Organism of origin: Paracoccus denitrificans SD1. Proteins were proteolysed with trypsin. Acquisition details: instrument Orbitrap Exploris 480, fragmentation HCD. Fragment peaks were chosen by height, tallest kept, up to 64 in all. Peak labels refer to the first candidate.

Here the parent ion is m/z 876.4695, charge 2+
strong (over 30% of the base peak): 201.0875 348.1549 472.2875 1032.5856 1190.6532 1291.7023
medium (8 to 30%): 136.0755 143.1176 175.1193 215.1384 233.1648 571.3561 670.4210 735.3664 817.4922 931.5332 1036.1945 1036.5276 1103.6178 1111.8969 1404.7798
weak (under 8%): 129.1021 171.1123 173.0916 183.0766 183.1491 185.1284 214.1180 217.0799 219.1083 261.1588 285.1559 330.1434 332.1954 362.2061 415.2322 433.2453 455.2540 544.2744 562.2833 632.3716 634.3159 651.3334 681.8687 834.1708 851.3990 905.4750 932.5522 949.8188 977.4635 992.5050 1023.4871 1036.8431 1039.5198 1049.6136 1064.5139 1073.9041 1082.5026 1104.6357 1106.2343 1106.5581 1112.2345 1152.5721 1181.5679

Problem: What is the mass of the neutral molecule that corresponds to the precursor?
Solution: 1750.924 Da; that is (m/z − 1.00728) times 2.

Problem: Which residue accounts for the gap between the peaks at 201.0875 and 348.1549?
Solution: The two peaks differ by 147.0674; this matches phenylalanine (F), residue mass 147.0684.

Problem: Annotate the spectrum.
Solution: y(1) +R 175.1193; y(4) +PVT 472.2875; y(5) +V 571.3561; y(6) +V 670.4210; y(7) +F 817.4922; y(8) +N 931.5332; y(9) +T 1032.5856; y(10) +A 1103.6178; y(11) +S 1190.6532; y(12) +T 1291.7023; y(13) +I 1404.7798; b(2) +EA 201.0875; b(3) +F 348.1549; b(5) +IT 562.2833; b(10) 1082.5026; b(11) +V 1181.5679; y(4)-NH3 455.2540; b(2)-H2O 183.0766; b(3)-H2O 330.1434; b(5)-H2O 544.2744; b(10)-H2O 1064.5139; a(2) 173.0916; internal IT 215.1384; internal FI-CO 233.1648; internal FI 261.1588; internal AFI 332.1954; internal FIT 362.2061; internal AFIT 433.2453

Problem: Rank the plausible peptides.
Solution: {"EAFITSATNFVVPVTR": 0.99}

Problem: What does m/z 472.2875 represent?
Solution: The signal at m/z 472.2875 is annotated y(4): the last 4 residues (PVTR), charge 1+.

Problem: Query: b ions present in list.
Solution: b2, b3, b5, b10 and b11.